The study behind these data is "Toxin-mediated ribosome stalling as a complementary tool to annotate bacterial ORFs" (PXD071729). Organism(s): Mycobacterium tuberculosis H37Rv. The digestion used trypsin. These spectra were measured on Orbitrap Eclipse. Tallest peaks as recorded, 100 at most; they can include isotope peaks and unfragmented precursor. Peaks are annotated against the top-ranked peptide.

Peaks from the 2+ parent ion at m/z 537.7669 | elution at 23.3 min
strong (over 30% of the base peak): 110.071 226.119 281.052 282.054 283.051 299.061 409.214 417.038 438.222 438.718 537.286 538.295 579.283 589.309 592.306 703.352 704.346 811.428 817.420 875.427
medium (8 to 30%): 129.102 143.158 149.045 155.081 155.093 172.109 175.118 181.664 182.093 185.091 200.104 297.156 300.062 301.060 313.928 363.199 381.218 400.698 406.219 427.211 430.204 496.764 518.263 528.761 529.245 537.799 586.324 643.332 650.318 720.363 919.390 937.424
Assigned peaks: 579.283 is y5; 650.318 is y6 +A; 875.427 is y8 +PQ; 438.222 is y8^2+; 200.104 is b2 +QA; 297.156 is b3 +P; 129.102 is y1-H2O; 586.324 is y6-CH4SO; 811.428 is y8-CH4SO; 406.219 is y8-CH4SO^2+; 182.093 is b2-H2O; 172.109 is a2; 528.761 is prec-H2O^2+
Possible identities:
1. QAPQAPSTM(+15.99)K	90%
PTMs: oxidation on M9
Calculated monoisotopic mass: 1073.5175 Da
Mass error: +1.6 ppm
Bond coverage: 4 of 9
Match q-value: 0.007
Stretches of unproven order: Q1-A2, P6-K10